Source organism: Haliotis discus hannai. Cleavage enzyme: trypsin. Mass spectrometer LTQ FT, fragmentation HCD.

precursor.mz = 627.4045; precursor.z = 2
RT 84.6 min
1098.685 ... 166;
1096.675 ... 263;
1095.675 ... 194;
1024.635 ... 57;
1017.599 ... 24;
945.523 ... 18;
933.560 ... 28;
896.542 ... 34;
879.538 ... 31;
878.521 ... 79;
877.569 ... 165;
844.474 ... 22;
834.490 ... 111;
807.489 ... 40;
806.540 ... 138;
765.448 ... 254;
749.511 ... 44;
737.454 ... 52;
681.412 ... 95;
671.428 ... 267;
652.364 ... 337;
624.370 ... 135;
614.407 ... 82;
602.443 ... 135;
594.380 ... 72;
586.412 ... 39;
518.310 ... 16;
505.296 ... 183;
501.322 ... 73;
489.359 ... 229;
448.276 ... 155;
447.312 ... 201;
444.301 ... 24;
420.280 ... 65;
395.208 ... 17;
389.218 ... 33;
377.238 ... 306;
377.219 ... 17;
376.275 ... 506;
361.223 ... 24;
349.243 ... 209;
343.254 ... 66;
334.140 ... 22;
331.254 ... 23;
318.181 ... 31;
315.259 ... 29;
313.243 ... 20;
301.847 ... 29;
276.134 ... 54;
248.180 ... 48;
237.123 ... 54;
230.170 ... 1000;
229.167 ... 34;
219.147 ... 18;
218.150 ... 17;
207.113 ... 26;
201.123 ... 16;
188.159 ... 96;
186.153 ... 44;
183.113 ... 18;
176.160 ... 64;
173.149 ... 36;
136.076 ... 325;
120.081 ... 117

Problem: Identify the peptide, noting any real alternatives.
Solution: (tmt)-FAGFLLK(tmt) - 99%

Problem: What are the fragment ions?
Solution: 120.081 is immonium F; 230.170 is tag ion; 276.134 is int. AGF; 318.181 is int. GFL; 349.243 is a1; 376.275 is y1; 377.238 is b1; 389.218 is int. AGFL; 420.280 is a2; 448.276 is b2; 489.359 is y2; 505.296 is b3; 602.443 is y3; 624.370 is a4; 652.364 is b4; 737.454 is a5; 749.511 is y4; 765.448 is b5; 806.540 is y5; 877.569 is y6

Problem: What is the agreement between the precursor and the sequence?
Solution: Taking 627.4047 as the calculated m/z, the error equals -0.4 ppm.

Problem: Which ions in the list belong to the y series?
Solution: y1, y2, y3, y4, y5 and y6.

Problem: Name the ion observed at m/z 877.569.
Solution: Peak at m/z 877.569, assigned y6: the last 6 residues (AGFLLK), charge 1+.